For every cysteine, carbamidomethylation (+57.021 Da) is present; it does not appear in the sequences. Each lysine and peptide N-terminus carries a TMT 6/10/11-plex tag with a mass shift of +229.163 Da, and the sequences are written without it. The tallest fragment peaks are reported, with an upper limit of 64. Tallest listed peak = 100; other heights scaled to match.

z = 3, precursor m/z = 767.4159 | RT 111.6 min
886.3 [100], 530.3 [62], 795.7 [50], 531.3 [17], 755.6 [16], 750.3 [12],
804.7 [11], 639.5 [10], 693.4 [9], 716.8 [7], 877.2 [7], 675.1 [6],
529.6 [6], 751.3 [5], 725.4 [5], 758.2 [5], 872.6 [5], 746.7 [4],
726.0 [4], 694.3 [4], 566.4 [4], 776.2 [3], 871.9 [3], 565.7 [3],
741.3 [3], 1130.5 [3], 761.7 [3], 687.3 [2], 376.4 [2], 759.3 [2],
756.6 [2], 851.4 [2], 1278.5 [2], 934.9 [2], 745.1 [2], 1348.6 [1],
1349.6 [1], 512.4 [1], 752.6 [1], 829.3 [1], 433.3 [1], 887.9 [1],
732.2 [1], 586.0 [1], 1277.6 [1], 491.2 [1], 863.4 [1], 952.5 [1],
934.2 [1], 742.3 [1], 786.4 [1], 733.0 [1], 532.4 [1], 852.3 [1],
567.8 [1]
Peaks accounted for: 376.4 [y1 +K]; 530.3 [y3 +PG]; 693.4 [y4 +Y]; 750.3 [y5 +G]; 687.3 [b4]; 1130.5 [b8]; 565.7 [b8(2+)]; 639.5 [b9(2+) +F]; 725.4 [b11(2+) +AT]; 804.7 [b13(2+) +TG]; 886.3 [b14(2+) +Y]; 795.7 [b13-H2O(2+)]; 761.7 [prec-H2O(3+)]; 531.3 [y3 isotope]; 694.3 [y4 isotope]; 751.3 [y5 isotope]
Interpretation: WSAISENLFATTGYPGK
Confidence: 99%
Other possibilities: nothing close
Modified residues: only the fixed ones; Molecular formula: C101[13C]8H164N22[15N]2O30; Calculated monoisotopic mass: 2299.2254 Da; Error: +0.2 ppm; Explained intensity: 74%; Bond coverage: 8 of 16; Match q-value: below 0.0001; Protein match: Nucleoporin Nup37 (Nup37, Q9CWU9); Residues: 259-275; Species: Mus musculus

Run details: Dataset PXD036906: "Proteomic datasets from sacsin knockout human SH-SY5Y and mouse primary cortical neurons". The origin of the sample is Mus musculus. Digestion of the proteins employed trypsin. Fragmentation used: CID. Fragments were measured at unit resolution, so match them within 0.5 m/z.